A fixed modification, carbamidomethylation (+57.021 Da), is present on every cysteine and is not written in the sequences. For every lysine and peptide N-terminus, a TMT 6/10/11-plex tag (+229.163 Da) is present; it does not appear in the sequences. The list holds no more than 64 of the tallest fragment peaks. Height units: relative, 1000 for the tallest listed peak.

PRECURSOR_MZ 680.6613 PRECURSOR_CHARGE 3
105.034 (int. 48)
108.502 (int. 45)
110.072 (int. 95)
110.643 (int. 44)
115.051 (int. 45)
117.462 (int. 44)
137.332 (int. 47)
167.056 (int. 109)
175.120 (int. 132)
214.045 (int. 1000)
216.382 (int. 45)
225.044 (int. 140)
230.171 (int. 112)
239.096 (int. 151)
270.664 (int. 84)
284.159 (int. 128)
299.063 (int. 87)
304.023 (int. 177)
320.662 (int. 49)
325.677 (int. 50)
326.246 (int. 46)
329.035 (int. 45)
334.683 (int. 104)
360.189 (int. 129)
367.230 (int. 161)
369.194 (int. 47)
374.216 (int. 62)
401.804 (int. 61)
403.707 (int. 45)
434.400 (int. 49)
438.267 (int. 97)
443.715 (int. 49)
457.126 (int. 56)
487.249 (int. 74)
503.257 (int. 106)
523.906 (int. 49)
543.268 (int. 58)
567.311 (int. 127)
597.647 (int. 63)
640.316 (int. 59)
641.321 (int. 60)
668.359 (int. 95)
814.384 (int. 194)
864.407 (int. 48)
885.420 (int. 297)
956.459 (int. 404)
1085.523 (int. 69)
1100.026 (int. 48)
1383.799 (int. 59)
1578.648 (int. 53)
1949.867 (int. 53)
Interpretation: HAETSSGGQAASSHEQAR (near certain)
Mods: only the fixed ones
Formula: C78[13C]4H131N28[15N]O32
Calculated mass: 2038.9619 Da
Precursor mass error: +0.1 ppm
Share of listed intensity explained: 43%
Backbone bonds with an ion: 11 of 17
Protein: Filaggrin (FLG, P20930)
Taxon: Homo sapiens
Order taken from the database: S5-G8, Q9-A10, Q16-A17
Annotated peaks: 175.120 -> y1+, 374.216 -> y3+, 503.257 -> y4+, 640.316 -> y5+, 320.662 -> y5++, 814.384 -> y7+, 885.420 -> y8+, 367.230 -> b1+, 438.267 -> b2+, 567.311 -> b3+, 284.159 -> b3++, 668.359 -> b4+, 334.683 -> b4++, 956.459 -> b8+, 325.677 -> b4-H2O++, 369.194 -> b5-H2O++, 115.051 -> internal-GG, 110.072 -> H immonium, 230.171 -> tag ion

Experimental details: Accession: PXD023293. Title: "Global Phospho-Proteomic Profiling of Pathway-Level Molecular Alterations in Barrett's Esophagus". This sample is of Homo sapiens origin. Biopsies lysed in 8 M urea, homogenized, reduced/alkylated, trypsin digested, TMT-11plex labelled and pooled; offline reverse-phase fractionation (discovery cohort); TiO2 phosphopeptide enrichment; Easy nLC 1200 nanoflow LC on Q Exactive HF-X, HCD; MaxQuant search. Conditions of this sample: material: esophageal biopsy; multiplexed: Barrett's esophagus, paired adjacent normal and non-Barrett's control biopsies. The enzyme used for digestion was trypsin. Measurements were performed with Q Exactive HF-X as the instrument. Where isotope peaks gave a fragment's charge, it was converted to its singly charged m/z.